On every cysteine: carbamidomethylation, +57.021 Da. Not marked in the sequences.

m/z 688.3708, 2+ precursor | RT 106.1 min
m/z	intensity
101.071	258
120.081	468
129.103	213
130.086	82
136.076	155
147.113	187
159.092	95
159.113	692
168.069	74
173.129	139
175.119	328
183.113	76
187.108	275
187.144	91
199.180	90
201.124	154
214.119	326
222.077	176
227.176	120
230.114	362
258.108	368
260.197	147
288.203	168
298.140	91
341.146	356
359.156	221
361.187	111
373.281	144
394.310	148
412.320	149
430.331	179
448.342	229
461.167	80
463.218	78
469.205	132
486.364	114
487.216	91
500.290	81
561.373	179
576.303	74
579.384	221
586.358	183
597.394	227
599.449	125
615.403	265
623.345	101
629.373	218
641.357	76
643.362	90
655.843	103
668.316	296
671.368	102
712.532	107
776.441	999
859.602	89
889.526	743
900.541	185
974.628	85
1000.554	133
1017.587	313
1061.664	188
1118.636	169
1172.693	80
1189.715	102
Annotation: [(175.12, "y1 +R"), (288.20, "y2 +L"), (629.37, "y5 +NNI"), (776.44, "y6 +F"), (889.53, "y7 +I"), (1017.59, "y8 +Q"), (1118.64, "y9 +T"), (258.11, "b2 +(carb)-DV"), (359.16, "b3 +T"), (487.22, "b4 +Q"), (1000.55, "y8-NH3"), (341.15, "b3-H2O"), (469.21, "b4-H2O"), (230.11, "a2"), (101.07, "immonium Q"), (120.08, "immonium F")]
Best match: (carb)-DVTQIFNNILR [99%]
Chemical formula: C60H98N18O19 | Monoisotopic mass: 1374.7256 Da | Precursor mass error: +1.1 ppm | Protein match: Calcium-binding protein 39-like (CAB39L, Q9H9S4) | Organism: Homo sapiens | Observed mass: 1374.727 Da | Stretches of unproven order: D1-V2, N7-I9

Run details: Source organism: Homo sapiens. The sample: material: bladder tissue; method: LC-MS/MS, Q Exactive HF. Proteins were subjected to digestion with trypsin. These are HCD spectra.